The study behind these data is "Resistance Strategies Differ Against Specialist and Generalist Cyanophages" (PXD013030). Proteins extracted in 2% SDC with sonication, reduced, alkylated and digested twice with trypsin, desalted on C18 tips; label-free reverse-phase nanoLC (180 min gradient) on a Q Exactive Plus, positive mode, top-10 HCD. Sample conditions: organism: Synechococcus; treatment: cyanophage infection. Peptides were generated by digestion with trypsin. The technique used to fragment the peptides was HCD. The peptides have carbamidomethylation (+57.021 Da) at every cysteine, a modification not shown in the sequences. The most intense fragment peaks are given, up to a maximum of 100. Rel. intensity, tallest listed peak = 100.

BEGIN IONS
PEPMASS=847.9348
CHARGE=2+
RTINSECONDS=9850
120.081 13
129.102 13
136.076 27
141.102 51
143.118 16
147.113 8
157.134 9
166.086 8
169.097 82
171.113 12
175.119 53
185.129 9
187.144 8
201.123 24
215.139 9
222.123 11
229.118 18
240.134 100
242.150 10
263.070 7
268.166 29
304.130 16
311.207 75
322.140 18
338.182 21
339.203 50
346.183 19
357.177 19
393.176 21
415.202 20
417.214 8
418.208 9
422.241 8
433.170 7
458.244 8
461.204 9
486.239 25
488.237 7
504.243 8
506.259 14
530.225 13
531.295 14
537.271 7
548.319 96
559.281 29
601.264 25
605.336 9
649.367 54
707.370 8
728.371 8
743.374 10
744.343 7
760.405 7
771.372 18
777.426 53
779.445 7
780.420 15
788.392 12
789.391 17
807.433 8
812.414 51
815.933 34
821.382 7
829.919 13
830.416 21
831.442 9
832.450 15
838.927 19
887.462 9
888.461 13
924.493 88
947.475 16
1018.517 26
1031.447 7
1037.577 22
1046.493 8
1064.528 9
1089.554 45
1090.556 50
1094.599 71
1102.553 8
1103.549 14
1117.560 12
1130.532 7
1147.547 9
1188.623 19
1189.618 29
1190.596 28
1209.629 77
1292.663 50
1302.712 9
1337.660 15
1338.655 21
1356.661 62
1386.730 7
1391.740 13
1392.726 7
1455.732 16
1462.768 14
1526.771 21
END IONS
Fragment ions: y(1) 175.119 | y(2) 338.182 | y(4) 548.319 | y(5) 649.367 | y(6) 777.426 | y(7) 924.493 | y(8) 1037.577 | y(9) 1094.599 | y(10) 1209.629 | y(11) 1356.661 | y(12) 1455.732 | y(12)^2 728.371 | y(13) 1526.771 | y(14)^2 812.414 | b(2) 169.097 | b(3) 240.134 | b(4) 339.203 | b(5) 486.239 | b(6) 601.264 | b(8) 771.372 | b(10) 1046.493 | b(11) 1147.547 | y(4)-17 531.295 | y(6)-17 760.405 | y(11)-64 1292.663 | y(11)-18 1338.655 | y(12)-64 1391.740 | y(13)-64 1462.768 | y(14)-64^2 780.420 | b(3)-18 222.123 | b(5)-64 422.241 | b(6)-64 537.271 | b(8)-64 707.370 | a(2) 141.102 | a(4) 311.207 | a(5) 458.244 | a(8) 743.374 | p-64^2 815.933 | p-18^2 838.927 | internal AV-28 143.118 | internal AV 171.113 | internal M(+15.99)D 263.070 | internal PAV 268.166 | internal PAVM(+15.99) 415.202 | internal PAVM(+15.99)D 530.225 | imm F 120.081 | imm Y 136.076
Plausible peptides:
1. APAVM(+15.99)DGLFQTPIYR | 0.99
Molecular formula: C77H119N19O22S | Calculated monoisotopic mass: 1693.8498 Da | Precursor mass error: +3.1 ppm | Intensity explained: 67% | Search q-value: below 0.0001
Probable second peptide in the scan: DLQFSSQVEVVDGNR/2 at m/z 846.91, with b(2) 229.118 | y(3) 346.183 | b(3) 357.177 | b(4) 504.243 | y(7) 788.392 | y(8) 887.462 | y(10) 1102.553